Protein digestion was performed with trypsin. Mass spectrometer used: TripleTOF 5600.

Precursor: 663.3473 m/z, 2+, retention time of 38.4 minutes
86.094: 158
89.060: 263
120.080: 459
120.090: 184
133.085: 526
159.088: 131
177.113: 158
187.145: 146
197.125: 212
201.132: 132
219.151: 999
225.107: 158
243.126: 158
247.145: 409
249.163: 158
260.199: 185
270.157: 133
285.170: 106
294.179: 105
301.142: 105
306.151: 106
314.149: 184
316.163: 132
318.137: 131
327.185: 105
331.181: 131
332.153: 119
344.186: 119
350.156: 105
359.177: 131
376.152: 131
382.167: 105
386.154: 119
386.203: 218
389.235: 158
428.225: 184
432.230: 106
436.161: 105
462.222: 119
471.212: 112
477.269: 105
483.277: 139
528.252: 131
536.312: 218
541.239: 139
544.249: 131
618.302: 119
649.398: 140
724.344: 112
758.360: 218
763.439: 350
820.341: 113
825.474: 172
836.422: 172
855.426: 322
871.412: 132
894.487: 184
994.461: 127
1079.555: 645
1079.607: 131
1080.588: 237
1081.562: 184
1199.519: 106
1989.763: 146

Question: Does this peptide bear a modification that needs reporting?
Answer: None.

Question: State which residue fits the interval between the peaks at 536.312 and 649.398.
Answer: Difference 113.086, in line with leucine or isoleucine (L/I) (residue mass 113.084).

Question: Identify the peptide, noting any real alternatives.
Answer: FVGQMNLFELK, 99%

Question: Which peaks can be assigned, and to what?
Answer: {"86.094": "Imm-L/I", "120.080": "Imm-F", "219.151": "a2", "247.145": "b2", "260.199": "y2", "359.177": "MNL internal", "389.235": "y3", "432.230": "b4", "536.312": "y4", "649.398": "y5", "763.439": "y6", "894.487": "y7", "1079.555": "y9"}

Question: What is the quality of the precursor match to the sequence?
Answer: The calculated m/z is 663.3497, so the error is -3.7 ppm.

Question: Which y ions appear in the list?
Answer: y2, y3, y4, y5, y6, y7 and y9.